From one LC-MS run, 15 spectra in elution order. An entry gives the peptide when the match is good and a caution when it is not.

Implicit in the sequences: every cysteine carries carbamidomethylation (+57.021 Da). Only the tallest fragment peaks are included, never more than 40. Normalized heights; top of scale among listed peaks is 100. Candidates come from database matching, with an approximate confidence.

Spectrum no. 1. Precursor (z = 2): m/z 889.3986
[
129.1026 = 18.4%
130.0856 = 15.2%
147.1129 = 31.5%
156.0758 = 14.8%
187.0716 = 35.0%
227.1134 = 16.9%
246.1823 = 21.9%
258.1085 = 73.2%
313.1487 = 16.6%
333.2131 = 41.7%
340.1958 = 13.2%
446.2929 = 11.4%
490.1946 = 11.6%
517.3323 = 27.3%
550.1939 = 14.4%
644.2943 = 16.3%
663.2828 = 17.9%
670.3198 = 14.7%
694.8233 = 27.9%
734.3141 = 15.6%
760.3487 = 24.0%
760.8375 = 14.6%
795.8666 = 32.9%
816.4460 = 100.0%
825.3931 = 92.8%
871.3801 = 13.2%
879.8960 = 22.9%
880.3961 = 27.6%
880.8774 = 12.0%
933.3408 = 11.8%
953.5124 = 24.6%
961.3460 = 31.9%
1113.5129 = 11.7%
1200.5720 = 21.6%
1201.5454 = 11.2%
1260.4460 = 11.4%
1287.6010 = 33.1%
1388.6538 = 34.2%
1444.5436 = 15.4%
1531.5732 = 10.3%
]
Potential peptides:
1) GEAMTSSCHPSDALSVK isolated at M+1	very strong
Modifications: only the fixed ones
Chemical formula: C71H117N21O28S2
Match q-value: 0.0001
Protein: Pyrroline-5-carboxylate reductase (PSYICH_LOCUS8527, A0A9P0GCL4)
What each peak is:
m/z 147.1129: y1
m/z 246.1823: y2
m/z 333.2131: y3
m/z 446.2929: y4
m/z 517.3323: y5
m/z 816.4460: y8
m/z 953.5124: y9
m/z 1200.5720: y11
m/z 1287.6010: y12
m/z 644.2943: y12^2
m/z 1388.6538: y13
m/z 694.8233: y13^2
m/z 760.3487: y14^2
m/z 795.8666: y15^2
m/z 187.0716: b2
m/z 258.1085: b3
m/z 490.1946: b5
m/z 961.3460: b9
m/z 1260.4460: b12
m/z 129.1026: y1-18
m/z 130.0856: y1-17
m/z 879.8960: precursor-18^2
m/z 880.3961: precursor-17^2

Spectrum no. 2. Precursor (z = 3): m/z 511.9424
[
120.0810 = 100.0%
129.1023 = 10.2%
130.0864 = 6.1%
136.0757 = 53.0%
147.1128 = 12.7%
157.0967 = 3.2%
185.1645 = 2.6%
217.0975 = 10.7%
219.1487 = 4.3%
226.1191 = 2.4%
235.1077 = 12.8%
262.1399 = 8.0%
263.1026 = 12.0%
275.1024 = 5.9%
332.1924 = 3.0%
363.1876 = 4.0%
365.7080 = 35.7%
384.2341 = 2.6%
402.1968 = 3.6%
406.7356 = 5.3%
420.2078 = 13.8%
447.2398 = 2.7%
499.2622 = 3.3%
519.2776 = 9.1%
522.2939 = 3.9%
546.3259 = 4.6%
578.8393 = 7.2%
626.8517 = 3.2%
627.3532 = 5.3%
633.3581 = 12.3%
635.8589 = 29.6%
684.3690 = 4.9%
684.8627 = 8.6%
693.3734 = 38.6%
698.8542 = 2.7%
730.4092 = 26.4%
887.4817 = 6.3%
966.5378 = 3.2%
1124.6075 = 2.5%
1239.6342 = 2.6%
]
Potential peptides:
1) FDNLRPGTLVGTDK isolated at M+1	very strong
Modifications: none
Chemical formula: C67H109N19O22
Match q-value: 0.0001
Protein: NADH dehydrogenase [ubiquinone] 1 alpha subcomplex subunit 12 (PSYICH_LOCUS12754, A0A9P0D4X7)
What each peak is:
m/z 147.1128: y1
m/z 262.1399: y2
m/z 363.1876: y3
m/z 420.2078: y4
m/z 519.2776: y5
m/z 887.4817: y9
m/z 522.2939: y10^2
m/z 578.8393: y11^2
m/z 635.8589: y12^2
m/z 693.3734: y13^2
m/z 263.1026: b2
m/z 129.1023: y1-18
m/z 130.0864: y1-17
m/z 402.1968: y4-18
m/z 626.8517: y12-18^2
m/z 684.3690: y13-18^2
m/z 684.8627: y13-17^2
m/z 499.2622: b9-17^2
m/z 235.1077: a2
m/z 157.0967: VG internal
m/z 384.2341: NLR internal
m/z 120.0810: imm. F
m/z 627.3532: y12-18^2 M+1

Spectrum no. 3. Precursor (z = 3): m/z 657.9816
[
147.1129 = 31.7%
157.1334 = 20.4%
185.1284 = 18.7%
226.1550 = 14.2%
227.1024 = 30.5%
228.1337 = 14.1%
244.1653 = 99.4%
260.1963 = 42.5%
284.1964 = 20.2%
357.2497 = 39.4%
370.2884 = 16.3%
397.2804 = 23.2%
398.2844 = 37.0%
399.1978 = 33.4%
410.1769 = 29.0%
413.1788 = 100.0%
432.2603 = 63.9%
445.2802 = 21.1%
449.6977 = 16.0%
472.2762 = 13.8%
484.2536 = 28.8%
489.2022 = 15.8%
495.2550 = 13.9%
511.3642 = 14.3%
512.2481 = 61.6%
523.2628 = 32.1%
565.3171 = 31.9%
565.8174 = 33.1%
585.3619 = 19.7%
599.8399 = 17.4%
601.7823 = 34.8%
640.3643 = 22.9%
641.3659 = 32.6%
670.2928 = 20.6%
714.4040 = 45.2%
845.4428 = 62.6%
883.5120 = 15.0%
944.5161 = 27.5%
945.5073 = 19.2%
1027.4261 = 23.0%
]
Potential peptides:
1) SGHQIM(+15.99)GNGEVMEEVLPK isolated at M+1	very strong
Modifications: oxidation on M6
Chemical formula: C82H135N23O29S2
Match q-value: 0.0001
Protein: Uncharacterized protein (PSYICH_LOCUS1754, A0A9P0CJC7)
What each peak is:
m/z 147.1129: y1
m/z 244.1653: y2
m/z 357.2497: y3
m/z 585.3619: y5
m/z 714.4040: y6
m/z 845.4428: y7
m/z 944.5161: y8
m/z 410.1769: b4
m/z 523.2628: b5
m/z 670.2928: b6
m/z 449.6977: b9^2
m/z 1027.4261: b10
m/z 226.1550: y2-18
m/z 489.2022: EVME internal

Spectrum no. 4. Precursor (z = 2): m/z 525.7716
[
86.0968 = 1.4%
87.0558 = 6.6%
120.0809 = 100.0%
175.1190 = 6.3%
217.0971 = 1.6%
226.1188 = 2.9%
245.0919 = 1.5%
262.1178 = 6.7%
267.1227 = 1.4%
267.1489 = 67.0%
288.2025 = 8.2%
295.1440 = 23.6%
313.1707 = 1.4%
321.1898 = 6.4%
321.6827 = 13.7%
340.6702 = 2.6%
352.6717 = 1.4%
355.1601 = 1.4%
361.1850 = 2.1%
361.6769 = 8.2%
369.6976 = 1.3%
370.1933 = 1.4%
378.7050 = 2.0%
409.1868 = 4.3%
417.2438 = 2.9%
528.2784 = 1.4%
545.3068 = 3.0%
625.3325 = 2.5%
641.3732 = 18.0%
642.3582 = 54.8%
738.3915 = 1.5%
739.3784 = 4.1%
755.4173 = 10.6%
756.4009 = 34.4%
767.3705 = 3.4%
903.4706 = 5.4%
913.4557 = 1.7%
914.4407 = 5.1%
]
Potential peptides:
1) FFNPQQ(+0.98)LR	very strong
Modifications: deamidation on Q6
Chemical formula: C49H71N13O13
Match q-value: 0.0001
Protein: Uncharacterized protein (PSYICH_LOCUS1702, A0A9P0CBI3)
What each peak is:
m/z 175.1190: y1
m/z 288.2025: y2
m/z 417.2438: y3
m/z 545.3068: y4
m/z 642.3582: y5
m/z 321.6827: y5^2
m/z 756.4009: y6
m/z 378.7050: y6^2
m/z 903.4706: y7
m/z 295.1440: b2
m/z 409.1868: b3
m/z 528.2784: y4-17
m/z 625.3325: y5-17
m/z 313.1707: y5-17^2
m/z 739.3784: y6-17
m/z 370.1933: y6-17^2
m/z 267.1489: a2
m/z 226.1188: PQ internal
m/z 262.1178: FN internal
m/z 355.1601: PQQ(+0.98) internal
m/z 86.0968: imm. L/I
m/z 87.0558: imm. N
m/z 120.0809: imm. F

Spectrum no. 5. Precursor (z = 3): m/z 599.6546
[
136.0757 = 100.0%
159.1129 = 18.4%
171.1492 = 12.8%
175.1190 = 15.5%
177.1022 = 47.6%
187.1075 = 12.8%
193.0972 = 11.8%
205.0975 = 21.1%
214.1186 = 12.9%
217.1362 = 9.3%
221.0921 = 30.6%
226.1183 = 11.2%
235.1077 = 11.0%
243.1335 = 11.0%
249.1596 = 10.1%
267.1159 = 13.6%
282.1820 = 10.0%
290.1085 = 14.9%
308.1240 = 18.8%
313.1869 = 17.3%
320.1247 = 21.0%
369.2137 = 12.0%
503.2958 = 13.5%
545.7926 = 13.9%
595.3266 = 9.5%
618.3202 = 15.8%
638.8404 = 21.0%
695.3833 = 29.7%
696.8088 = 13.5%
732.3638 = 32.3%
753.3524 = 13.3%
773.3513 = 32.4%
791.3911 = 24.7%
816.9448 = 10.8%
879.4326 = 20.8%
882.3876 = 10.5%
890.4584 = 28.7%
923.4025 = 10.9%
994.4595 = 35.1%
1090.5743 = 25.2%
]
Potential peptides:
1) YGSVLSVSIVTDKENGK isolated at M+1	very strong
Modifications: none
Chemical formula: C78H130N20O28
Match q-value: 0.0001
Protein: RRM domain-containing protein (PSYICH_LOCUS10035, A0A9P0D0J8)
What each peak is:
m/z 791.3911: y7
m/z 890.4584: y8
m/z 1090.5743: y10
m/z 545.7926: y10^2
m/z 595.3266: y11^2
m/z 638.8404: y12^2
m/z 695.3833: y13^2
m/z 816.9448: y16^2
m/z 221.0921: b2
m/z 308.1240: b3
m/z 187.1075: y2-17
m/z 193.0972: a2
m/z 136.0757: imm. Y

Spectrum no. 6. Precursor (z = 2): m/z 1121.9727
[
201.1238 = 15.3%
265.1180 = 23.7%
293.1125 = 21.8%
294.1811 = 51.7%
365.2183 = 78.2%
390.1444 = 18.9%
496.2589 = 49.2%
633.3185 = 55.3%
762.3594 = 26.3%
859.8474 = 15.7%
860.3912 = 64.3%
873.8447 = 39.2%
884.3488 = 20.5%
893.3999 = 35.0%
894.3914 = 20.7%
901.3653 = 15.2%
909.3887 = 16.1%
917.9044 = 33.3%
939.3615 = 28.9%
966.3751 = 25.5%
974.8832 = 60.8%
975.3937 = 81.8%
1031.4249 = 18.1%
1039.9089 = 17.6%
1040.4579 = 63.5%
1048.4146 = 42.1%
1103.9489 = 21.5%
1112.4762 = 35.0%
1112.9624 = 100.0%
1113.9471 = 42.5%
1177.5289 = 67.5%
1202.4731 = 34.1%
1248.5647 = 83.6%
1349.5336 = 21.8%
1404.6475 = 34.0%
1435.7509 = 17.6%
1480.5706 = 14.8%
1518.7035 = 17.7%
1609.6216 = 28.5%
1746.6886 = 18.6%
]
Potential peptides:
1) YEDDSNNGVAHFMEHMAFK isolated at M+1	very strong
Modifications: none
Chemical formula: C97H136N26O32S2
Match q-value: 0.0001
Protein: Mitochondrial-processing peptidase subunit beta (PSYICH_LOCUS8300, A0A9P0CSJ0)
What each peak is:
m/z 294.1811: y2
m/z 365.2183: y3
m/z 496.2589: y4
m/z 633.3185: y5
m/z 762.3594: y6
m/z 893.3999: y7
m/z 1040.4579: y8
m/z 1177.5289: y9
m/z 1248.5647: y10
m/z 1404.6475: y12
m/z 1518.7035: y13
m/z 860.3912: y15^2
m/z 917.9044: y16^2
m/z 293.1125: b2
m/z 1202.4731: b11
m/z 1349.5336: b12
m/z 1480.5706: b13
m/z 1609.6216: b14
m/z 1746.6886: b15
m/z 873.8447: b15^2
m/z 939.3615: b16^2
m/z 974.8832: b17^2
m/z 1048.4146: b18^2
m/z 909.3887: y16-17^2
m/z 1031.4249: y18-17^2
m/z 966.3751: b17-17^2
m/z 1039.9089: b18-17^2
m/z 265.1180: a2
m/z 1112.4762: precursor-18^2
m/z 1112.9624: precursor-17^2

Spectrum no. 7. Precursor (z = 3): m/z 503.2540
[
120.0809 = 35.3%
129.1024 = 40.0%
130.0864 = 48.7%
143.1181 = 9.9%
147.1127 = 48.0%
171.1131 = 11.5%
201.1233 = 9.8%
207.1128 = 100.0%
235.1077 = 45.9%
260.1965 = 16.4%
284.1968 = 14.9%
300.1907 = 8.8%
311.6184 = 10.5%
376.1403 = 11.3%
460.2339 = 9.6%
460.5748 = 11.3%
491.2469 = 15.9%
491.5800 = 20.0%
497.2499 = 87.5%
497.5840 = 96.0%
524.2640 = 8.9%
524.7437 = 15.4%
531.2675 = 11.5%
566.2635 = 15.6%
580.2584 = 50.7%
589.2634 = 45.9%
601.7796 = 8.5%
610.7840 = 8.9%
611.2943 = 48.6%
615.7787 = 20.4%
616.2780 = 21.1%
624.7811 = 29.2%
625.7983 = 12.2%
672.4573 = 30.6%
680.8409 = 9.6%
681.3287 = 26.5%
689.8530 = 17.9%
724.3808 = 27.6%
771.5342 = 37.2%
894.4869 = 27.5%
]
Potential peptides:
1) EGFLHEAILEALK and a calcium ion in place of two protons (+37.947 Da), position not fixed by the fragments	strong
What each peak is:
m/z 147.1127: y1
m/z 260.1965: y2
m/z 531.2675: y9^2
m/z 689.8530: y12^2
m/z 376.1403: b6^2
m/z 524.7437: b9^2
m/z 589.2634: b10^2
m/z 624.7811: b11^2
m/z 681.3287: b12^2
m/z 129.1024: y1-18
m/z 130.0864: y1-17
m/z 580.2584: b10-18^2
m/z 615.7787: b11-18^2
m/z 497.2499: precursor-18^3
m/z 497.5840: precursor-17^3
m/z 120.0809: imm. F
m/z 616.2780: b11-18^2 M+1

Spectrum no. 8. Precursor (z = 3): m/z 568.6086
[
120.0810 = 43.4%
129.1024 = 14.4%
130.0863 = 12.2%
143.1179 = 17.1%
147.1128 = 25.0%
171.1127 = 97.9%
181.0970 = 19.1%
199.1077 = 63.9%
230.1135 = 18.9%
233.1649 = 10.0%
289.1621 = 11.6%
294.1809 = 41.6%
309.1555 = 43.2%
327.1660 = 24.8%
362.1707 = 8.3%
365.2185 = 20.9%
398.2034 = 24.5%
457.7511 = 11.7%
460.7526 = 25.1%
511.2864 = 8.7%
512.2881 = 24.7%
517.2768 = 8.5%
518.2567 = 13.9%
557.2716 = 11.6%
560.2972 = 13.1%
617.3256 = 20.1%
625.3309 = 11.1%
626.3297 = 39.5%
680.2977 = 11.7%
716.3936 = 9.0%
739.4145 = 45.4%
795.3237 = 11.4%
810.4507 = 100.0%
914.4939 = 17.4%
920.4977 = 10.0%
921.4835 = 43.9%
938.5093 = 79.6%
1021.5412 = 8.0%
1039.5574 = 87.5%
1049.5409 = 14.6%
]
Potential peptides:
1) FILSYGNIDFEDNR isolated at M+1	weak
What each peak is:
m/z 289.1621: y2
m/z 680.2977: y5
m/z 795.3237: y6
m/z 233.1649: a2
m/z 120.0810: imm. F

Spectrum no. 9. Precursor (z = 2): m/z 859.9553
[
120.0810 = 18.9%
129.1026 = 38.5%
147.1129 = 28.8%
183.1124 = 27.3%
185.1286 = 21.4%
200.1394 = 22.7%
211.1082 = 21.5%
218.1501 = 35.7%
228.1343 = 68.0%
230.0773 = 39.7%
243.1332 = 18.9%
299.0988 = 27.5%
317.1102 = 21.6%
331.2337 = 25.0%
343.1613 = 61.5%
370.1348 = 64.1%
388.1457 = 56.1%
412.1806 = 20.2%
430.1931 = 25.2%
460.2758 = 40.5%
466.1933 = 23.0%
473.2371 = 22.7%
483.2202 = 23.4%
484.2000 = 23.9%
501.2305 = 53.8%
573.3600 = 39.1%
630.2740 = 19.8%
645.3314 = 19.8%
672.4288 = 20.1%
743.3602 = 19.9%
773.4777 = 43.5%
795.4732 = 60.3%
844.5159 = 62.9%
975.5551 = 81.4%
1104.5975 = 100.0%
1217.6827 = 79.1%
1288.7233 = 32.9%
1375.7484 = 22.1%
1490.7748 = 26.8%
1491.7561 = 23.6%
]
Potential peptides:
1) INDSALEMATVIEIAK isolated at M+1	very strong
Modifications: none
Chemical formula: C74H128N18O26S
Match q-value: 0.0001
Protein: Ig-like domain-containing protein (PSYICH_LOCUS14479, A0A9P0D8U2)
What each peak is:
m/z 147.1129: y1
m/z 218.1501: y2
m/z 331.2337: y3
m/z 460.2758: y4
m/z 573.3600: y5
m/z 672.4288: y6
m/z 773.4777: y7
m/z 844.5159: y8
m/z 975.5551: y9
m/z 1104.5975: y10
m/z 1217.6827: y11
m/z 1288.7233: y12
m/z 1375.7484: y13
m/z 1490.7748: y14
m/z 228.1343: b2
m/z 343.1613: b3
m/z 430.1931: b4
m/z 501.2305: b5
m/z 743.3602: b7
m/z 129.1026: y1-18
m/z 211.1082: b2-17
m/z 412.1806: b4-18
m/z 483.2202: b5-18
m/z 484.2000: b5-17
m/z 200.1394: a2
m/z 473.2371: a5
m/z 185.1286: AL internal
m/z 230.0773: ND internal
m/z 243.1332: LE internal
m/z 299.0988: NDS-18 internal
m/z 317.1102: NDS internal
m/z 388.1457: NDSA internal

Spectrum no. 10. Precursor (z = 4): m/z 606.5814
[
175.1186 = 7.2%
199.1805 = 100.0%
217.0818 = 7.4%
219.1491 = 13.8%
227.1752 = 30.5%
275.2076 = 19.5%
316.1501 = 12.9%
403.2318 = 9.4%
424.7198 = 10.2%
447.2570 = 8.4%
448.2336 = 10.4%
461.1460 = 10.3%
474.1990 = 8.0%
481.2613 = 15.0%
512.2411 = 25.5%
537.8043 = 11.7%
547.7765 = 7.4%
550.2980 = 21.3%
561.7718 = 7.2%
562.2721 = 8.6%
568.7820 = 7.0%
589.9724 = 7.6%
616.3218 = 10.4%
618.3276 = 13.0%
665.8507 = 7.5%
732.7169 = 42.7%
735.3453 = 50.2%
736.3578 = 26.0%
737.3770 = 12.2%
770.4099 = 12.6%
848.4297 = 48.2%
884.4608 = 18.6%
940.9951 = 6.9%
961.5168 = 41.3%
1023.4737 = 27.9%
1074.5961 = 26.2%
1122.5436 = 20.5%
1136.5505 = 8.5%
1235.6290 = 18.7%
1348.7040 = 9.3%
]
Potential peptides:
1) LLTDVLHDLNDVLLICQGDKK isolated at M+1	very strong
Modifications: only the fixed ones
Chemical formula: C106H180N28O34S
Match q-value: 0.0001
Protein: Dynein heavy chain, cytoplasmic (PSYICH_LOCUS14417, A0A9P0D5D5)
What each peak is:
m/z 275.2076: y2
m/z 447.2570: y4
m/z 735.3453: y6
m/z 848.4297: y7
m/z 424.7198: y7^2
m/z 961.5168: y8
m/z 481.2613: y8^2
m/z 1074.5961: y9
m/z 537.8043: y9^2
m/z 884.4608: y15^2
m/z 589.9724: y15^3
m/z 940.9951: y16^2
m/z 732.7169: y19^3
m/z 770.4099: y20^3
m/z 227.1752: b2
m/z 1348.7040: b12
m/z 616.3218: b11-18^2
m/z 665.8507: b12-18^2
m/z 199.1805: a2
m/z 217.0818: TD internal
m/z 316.1501: TDV internal
m/z 461.1460: CQGD internal

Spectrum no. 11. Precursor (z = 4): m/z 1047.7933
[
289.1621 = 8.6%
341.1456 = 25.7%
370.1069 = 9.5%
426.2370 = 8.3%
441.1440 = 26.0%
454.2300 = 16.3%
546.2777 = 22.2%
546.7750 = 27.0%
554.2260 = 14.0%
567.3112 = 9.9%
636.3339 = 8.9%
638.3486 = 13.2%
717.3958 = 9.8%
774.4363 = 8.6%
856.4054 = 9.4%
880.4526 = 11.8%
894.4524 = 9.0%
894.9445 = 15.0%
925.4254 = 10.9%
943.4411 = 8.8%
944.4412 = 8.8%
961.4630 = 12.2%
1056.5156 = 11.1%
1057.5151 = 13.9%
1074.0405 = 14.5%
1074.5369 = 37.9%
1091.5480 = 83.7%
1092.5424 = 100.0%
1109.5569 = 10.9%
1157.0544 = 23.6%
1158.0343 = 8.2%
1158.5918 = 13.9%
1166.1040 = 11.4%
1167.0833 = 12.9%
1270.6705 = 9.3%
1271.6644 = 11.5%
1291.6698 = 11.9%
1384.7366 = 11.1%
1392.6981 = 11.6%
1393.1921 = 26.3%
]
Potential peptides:
1) LVINENYDIITLPEN(+0.98)ILAPTDDKEAVSIPNYSLVENR isolated at M+2	moderate
2) LVINENYDIITLPENILAPTDDKEAVSIPNYSLVENR isolated at M+3	very weak
A deamidated peptide is hard to tell from a heavier isotope of the unmodified one.
Protein: Troponin I (PSYICH_LOCUS2233, A0A9P0G3I4)
What each peak is (best match):
m/z 289.1621: y2
m/z 717.3958: y6
m/z 880.4526: y7
m/z 1091.5480: y9
m/z 546.2777: y9^2
m/z 1291.6698: y11
m/z 1074.0405: y19^2
m/z 1109.5569: y20^2
m/z 1166.1040: y21^2
m/z 1393.1921: y25^2
m/z 961.4630: b8
m/z 1074.5369: b9
m/z 943.4411: b8-18
m/z 944.4412: b8-17
m/z 1056.5156: b9-18
m/z 1057.5151: b9-17
m/z 1270.6705: b11-18
m/z 1271.6644: b11-17
m/z 1384.7366: b12-17
m/z 546.7750: y9^2 M+1
m/z 1092.5424: y9 M+1

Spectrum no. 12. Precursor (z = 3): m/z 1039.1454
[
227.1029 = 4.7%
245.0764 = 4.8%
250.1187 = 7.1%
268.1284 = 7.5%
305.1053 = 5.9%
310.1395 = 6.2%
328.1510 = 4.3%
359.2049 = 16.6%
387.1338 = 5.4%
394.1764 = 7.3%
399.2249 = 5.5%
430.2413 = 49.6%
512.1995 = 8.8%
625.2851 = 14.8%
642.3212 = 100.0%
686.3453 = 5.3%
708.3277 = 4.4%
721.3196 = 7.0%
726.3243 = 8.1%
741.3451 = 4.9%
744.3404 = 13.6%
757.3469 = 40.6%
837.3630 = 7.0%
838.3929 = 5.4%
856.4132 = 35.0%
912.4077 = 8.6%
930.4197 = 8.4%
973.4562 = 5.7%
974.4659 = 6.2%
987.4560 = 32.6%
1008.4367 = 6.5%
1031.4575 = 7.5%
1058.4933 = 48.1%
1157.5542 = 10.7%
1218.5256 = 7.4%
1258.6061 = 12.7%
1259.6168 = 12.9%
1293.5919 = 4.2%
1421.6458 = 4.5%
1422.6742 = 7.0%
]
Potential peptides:
1) DEPSTLTWTADPETFYTVAMVDPDAPSR isolated at M+3	very strong
Modifications: none
Chemical formula: C137H202N32O49S
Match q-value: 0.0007
Protein: Uncharacterized protein (PSYICH_LOCUS4481, A0A9P0G5Z2)
What each peak is:
m/z 359.2049: y3
m/z 430.2413: y4
m/z 642.3212: y6
m/z 757.3469: y7
m/z 856.4132: y8
m/z 987.4560: y9
m/z 1058.4933: y10
m/z 1157.5542: y11
m/z 1258.6061: y12
m/z 245.0764: b2
m/z 744.3404: b7
m/z 930.4197: b8
m/z 1031.4575: b9
m/z 512.1995: b5-18
m/z 625.2851: b6-18
m/z 726.3243: b7-18
m/z 912.4077: b8-18
m/z 227.1029: EP internal
m/z 310.1395: PET-18 internal
m/z 328.1510: PET internal
m/z 399.2249: PSTL internal
m/z 686.3453: PSTLTW internal
m/z 1259.6168: y12 M+1

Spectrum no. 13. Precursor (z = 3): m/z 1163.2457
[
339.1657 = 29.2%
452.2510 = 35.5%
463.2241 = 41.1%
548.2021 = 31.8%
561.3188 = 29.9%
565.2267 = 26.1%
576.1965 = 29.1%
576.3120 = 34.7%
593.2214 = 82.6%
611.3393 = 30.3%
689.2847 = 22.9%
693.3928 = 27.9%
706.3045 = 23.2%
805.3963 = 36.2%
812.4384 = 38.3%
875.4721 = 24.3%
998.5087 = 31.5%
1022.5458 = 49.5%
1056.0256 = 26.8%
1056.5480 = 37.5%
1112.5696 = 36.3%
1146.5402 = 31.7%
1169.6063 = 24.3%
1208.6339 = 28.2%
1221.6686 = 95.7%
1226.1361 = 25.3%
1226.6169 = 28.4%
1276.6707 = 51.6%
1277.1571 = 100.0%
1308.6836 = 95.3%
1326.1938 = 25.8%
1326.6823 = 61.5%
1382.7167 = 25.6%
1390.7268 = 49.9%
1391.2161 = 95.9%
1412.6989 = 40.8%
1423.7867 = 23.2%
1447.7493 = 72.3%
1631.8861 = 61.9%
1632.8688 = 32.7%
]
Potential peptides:
1) TDDNFIEVTNLLDWEASTLSPQLAHVLGGSSR isolated at M+2	moderate
2) TDDNFIEVTN(+0.98)LLDWEASTLSPQLAHVLGGSSR isolated at M+1	very weak
A deamidated peptide is hard to tell from a heavier isotope of the unmodified one.
Protein: Methionine--tRNA ligase, cytoplasmic (PSYICH_LOCUS14712, A0A9P0D586)
What each peak is (best match):
m/z 463.2241: y5
m/z 576.3120: y6
m/z 812.4384: y8
m/z 1221.6686: y12
m/z 611.3393: y12^2
m/z 1308.6836: y13
m/z 998.5087: y19^2
m/z 1056.0256: y20^2
m/z 1112.5696: y21^2
m/z 1226.1361: y23^2
m/z 1276.6707: y24^2
m/z 1326.1938: y25^2
m/z 1390.7268: y26^2
m/z 593.2214: b5
m/z 706.3045: b6
m/z 576.1965: b5-17
m/z 689.2847: b6-17
m/z 565.2267: a5

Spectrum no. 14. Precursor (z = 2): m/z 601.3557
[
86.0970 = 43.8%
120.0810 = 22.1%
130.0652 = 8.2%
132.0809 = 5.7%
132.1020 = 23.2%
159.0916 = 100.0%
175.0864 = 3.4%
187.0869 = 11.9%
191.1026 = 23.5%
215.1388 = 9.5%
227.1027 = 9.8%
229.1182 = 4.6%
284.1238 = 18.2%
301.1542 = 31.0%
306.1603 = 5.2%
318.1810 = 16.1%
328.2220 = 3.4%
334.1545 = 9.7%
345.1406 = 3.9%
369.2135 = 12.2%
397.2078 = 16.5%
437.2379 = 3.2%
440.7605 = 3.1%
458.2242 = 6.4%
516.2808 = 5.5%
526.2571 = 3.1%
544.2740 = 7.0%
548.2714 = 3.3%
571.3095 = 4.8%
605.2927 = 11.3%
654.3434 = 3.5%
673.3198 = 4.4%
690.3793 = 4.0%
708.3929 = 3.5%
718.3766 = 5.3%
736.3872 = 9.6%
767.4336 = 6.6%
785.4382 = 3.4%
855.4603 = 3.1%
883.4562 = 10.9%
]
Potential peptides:
1) IDTGALITLLTA	strong
Modifications: none
Chemical formula: C54H96N12O18
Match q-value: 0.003
Protein: EF-hand domain-containing protein (PSYICH_LOCUS14767, A0A9P0D530)
What each peak is:
m/z 191.1026: y2
m/z 229.1182: b2
m/z 458.2242: b5
m/z 571.3095: b6
m/z 785.4382: b8
m/z 767.4336: b8-18
m/z 86.0970: imm. L/I

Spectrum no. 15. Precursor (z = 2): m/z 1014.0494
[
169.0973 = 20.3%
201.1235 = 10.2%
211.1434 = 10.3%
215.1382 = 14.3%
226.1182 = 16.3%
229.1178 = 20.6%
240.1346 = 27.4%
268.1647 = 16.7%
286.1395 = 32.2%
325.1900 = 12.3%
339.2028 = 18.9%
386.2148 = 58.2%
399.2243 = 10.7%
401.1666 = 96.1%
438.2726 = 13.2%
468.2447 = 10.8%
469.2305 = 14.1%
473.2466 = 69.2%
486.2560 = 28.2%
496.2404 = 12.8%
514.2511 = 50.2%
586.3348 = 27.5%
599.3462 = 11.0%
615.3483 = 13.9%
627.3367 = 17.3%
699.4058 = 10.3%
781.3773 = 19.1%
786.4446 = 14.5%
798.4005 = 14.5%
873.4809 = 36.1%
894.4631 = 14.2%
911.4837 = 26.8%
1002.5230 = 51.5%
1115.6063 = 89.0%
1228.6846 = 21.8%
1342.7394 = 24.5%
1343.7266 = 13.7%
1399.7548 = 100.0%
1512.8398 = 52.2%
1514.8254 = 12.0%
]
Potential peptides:
1) DGIDILGNIIESSILSPNR isolated at M+1	very strong
Modifications: none
Chemical formula: C87H148N24O31
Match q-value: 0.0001
What each peak is:
m/z 386.2148: y3
m/z 473.2466: y4
m/z 586.3348: y5
m/z 786.4446: y7
m/z 873.4809: y8
m/z 1002.5230: y9
m/z 1115.6063: y10
m/z 1228.6846: y11
m/z 1342.7394: y12
m/z 1399.7548: y13
m/z 1512.8398: y14
m/z 286.1395: b3
m/z 401.1666: b4
m/z 514.2511: b5
m/z 627.3367: b6
m/z 798.4005: b8
m/z 911.4837: b9
m/z 496.2404: b5-18
m/z 781.3773: b8-17
m/z 894.4631: b9-17
m/z 486.2560: a5
m/z 201.1235: SI internal
m/z 229.1178: ID internal
m/z 399.2243: GIDI internal

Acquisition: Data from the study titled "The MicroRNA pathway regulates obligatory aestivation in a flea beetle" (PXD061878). Taxon: Psylliodes chrysocephalus. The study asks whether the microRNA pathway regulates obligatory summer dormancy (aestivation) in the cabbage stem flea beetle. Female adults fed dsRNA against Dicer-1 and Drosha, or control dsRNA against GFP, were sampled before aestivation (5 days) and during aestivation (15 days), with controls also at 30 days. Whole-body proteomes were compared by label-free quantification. Enzymatic digestion was performed using trypsin. Instrument = Q Exactive; fragmentation = HCD.